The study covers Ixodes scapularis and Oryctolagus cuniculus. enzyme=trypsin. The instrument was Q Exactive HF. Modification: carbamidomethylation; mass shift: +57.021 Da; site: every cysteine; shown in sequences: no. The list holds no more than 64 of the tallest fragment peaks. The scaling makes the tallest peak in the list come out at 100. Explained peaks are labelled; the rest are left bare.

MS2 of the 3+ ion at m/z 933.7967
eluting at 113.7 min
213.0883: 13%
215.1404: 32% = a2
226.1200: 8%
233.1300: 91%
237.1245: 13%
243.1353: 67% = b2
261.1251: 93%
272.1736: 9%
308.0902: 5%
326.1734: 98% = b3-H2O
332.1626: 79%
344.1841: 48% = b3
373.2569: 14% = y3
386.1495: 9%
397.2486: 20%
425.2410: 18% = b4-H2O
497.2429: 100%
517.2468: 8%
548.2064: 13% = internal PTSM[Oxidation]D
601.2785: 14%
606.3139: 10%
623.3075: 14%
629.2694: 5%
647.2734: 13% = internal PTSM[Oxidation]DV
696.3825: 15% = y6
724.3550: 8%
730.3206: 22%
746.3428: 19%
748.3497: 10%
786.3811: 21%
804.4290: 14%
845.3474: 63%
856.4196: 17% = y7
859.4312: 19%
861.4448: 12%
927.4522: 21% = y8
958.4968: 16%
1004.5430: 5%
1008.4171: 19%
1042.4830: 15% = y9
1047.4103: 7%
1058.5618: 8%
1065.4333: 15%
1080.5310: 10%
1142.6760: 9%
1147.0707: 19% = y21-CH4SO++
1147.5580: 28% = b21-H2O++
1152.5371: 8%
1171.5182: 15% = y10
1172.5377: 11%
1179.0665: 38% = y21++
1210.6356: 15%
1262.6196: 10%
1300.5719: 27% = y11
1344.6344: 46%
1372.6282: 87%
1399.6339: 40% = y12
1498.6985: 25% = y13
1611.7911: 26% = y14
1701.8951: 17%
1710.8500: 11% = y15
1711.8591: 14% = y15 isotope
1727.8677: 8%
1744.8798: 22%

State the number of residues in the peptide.
It contains 25 residues.

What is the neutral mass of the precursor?
2798.368 Da, the result of (m/z minus 1.00728) times 3.

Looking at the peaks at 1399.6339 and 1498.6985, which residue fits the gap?
It works out to 99.0646, which fits valine (V) (residue mass 99.0684).

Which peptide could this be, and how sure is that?
IETVPTSM[Oxidation]DVVLVVEEDACHADVVR
ID confidence: secure

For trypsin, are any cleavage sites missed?
None present.